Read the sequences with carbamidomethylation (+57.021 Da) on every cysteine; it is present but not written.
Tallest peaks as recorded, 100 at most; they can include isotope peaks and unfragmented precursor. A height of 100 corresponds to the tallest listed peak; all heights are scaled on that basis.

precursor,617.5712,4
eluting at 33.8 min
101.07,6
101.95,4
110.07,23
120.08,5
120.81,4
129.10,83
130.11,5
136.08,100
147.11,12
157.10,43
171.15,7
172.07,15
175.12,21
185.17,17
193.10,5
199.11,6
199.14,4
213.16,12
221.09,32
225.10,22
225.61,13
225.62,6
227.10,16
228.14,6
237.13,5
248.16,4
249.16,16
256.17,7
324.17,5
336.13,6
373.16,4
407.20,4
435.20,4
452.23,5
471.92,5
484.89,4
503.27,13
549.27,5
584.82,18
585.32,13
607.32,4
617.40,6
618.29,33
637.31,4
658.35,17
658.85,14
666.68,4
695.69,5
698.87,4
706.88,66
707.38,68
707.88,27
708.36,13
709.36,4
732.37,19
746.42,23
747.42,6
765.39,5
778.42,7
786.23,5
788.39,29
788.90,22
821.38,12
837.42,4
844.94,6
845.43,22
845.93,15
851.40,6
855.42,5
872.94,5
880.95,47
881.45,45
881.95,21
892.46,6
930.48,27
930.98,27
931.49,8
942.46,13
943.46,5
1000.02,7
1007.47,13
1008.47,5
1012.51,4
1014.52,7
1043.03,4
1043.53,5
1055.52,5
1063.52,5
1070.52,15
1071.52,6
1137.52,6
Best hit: [+43.0058]-LVQSHVANYPFHERPPTYLR, moderate
Observed mass: 2466.256 Da
Fragment matches: 101.07 [immonium Q]; 110.07 [immonium H]; 120.08 [immonium F]; 129.10 [a1]; 130.11 [a1 13C]; 136.08 [immonium Y]; 157.10 [b1]; 175.12 [y1]; 199.11 [int(PT)]; 225.10 [int(SH)]; 228.14 [int(VQ)]; 237.13 [int(HV)]; 256.17 [b2]; 324.17 [int(SHV)]; 452.23 [int(VQSH)]; 584.82 [y9^2]; 585.32 [y9^2 13C]; 658.35 [y10^2]; 658.85 [y10^2 13C]; 706.88 [y11^2]; 707.38 [b6]; 746.42 [y6]; 747.42 [y6 13C]; 778.42 [b7]; 845.43 [y13^2]; 845.93 [y13^2 13C]; 880.95 [y14^2]; 881.45 [y14^2 13C]; 881.95 [y14^2 13C2]; 892.46 [b8]; 930.48 [y15^2]; 930.98 [y15^2 13C]; 931.49 [y15^2 13C2]; 1055.52 [b9]

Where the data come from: The sample comes from Mus musculus. A biotinylated, photoreactive chemoproteomics probe mimicking the osteogenic oxysterol 20(S)-hydroxycholesterol was used to map its protein interactors in membranes of living mouse fibroblasts. Probe pulldowns with competition by 20(S)-hydroxycholesterol and related sterols were quantified by TMT multiplexing or label-free analysis. Sample conditions: strain: NIH3T3; material: cell lysate; extract: biotinylated 20(S)-hydroxycholesterol probe pulldown. enzyme=trypsin. Acquired with HCD fragmentation.